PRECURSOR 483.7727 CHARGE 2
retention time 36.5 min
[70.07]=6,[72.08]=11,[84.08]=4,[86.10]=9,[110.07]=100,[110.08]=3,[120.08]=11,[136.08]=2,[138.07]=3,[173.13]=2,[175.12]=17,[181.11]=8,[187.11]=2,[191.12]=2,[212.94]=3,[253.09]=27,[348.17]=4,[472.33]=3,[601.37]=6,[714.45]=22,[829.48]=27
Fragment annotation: 110.07: immonium H, 253.09: b2+, 829.48: y7+, 714.45: y6+, 175.12: y1+, 86.10: immonium L/I, 601.37: y5+, 348.17: b3-H2O+, 472.33: y4+
Shortlist:
1) HDLELALR: very high
Elemental formula: C42H71N13O13
Backbone bonds with an ion: 5 of 7
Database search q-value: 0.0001
Measured neutral mass: 965.531 Da

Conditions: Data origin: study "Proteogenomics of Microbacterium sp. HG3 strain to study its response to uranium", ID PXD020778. The sample under study is from Microbacterium sp. Conditions of this sample: strain: HG3. Proteins were cut into peptides with trypsin. The instrument was Q Exactive HF.